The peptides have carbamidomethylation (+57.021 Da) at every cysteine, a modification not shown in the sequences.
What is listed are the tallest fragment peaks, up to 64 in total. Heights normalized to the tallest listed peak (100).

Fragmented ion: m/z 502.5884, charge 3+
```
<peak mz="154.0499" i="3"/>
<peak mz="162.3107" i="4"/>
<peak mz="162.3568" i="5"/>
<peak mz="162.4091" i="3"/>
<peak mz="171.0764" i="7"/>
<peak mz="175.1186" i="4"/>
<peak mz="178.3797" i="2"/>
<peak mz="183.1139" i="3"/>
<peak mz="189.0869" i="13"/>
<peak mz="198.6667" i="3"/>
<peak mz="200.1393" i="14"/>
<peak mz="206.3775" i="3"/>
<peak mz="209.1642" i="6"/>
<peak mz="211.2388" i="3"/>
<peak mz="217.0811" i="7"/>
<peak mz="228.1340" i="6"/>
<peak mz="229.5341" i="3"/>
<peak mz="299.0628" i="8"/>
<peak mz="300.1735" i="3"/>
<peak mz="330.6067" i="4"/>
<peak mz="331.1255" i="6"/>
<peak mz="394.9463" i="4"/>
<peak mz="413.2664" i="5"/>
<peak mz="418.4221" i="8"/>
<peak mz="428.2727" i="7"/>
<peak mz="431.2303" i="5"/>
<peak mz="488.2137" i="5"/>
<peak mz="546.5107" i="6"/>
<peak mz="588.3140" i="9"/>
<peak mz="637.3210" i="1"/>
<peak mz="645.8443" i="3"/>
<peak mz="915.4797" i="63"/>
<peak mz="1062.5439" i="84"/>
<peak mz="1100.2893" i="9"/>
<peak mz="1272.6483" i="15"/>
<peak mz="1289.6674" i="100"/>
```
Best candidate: SENIFPFQDRPR
Confidence: almost certain, 99%
Mass error: +0.7 ppm | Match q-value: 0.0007 | Order not shown by the fragments: S1-E2, P6-D9, R10-P11
Identified fragments:
```
<peak mz="154.0499" i="3"/> [unassigned]
<peak mz="162.3107" i="4"/> [unassigned]
<peak mz="162.3568" i="5"/> [unassigned]
<peak mz="162.4091" i="3"/> [unassigned]
<peak mz="171.0764" i="7"/> [unassigned]
<peak mz="175.1186" i="4"/> [y1]
<peak mz="178.3797" i="2"/> [unassigned]
<peak mz="183.1139" i="3"/> [unassigned]
<peak mz="189.0869" i="13"/> [a2]
<peak mz="198.6667" i="3"/> [unassigned]
<peak mz="200.1393" i="14"/> [internal NI-CO]
<peak mz="206.3775" i="3"/> [unassigned]
<peak mz="209.1642" i="6"/> [unassigned]
<peak mz="211.2388" i="3"/> [unassigned]
<peak mz="217.0811" i="7"/> [b2]
<peak mz="228.1340" i="6"/> [internal NI]
<peak mz="229.5341" i="3"/> [unassigned]
<peak mz="299.0628" i="8"/> [unassigned]
<peak mz="300.1735" i="3"/> [unassigned]
<peak mz="330.6067" i="4"/> [unassigned]
<peak mz="331.1255" i="6"/> [b3]
<peak mz="394.9463" i="4"/> [unassigned]
<peak mz="413.2664" i="5"/> [unassigned]
<peak mz="418.4221" i="8"/> [unassigned]
<peak mz="428.2727" i="7"/> [y3]
<peak mz="431.2303" i="5"/> [unassigned]
<peak mz="488.2137" i="5"/> [internal PFQD]
<peak mz="546.5107" i="6"/> [unassigned]
<peak mz="588.3140" i="9"/> [y9++]
<peak mz="637.3210" i="1"/> [unassigned]
<peak mz="645.8443" i="3"/> [unassigned]
<peak mz="915.4797" i="63"/> [y7]
<peak mz="1062.5439" i="84"/> [y8]
<peak mz="1100.2893" i="9"/> [unassigned]
<peak mz="1272.6483" i="15"/> [y10-NH3]
<peak mz="1289.6674" i="100"/> [y10]
```

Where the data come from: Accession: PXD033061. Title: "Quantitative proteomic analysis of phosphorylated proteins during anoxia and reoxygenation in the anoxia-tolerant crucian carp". Source species: Carassius carassius. Sample conditions: material: brain; extract: phosphopeptides (TiO2 enrichment). Proteolytic enzyme: trypsin. Recorded on Q Exactive.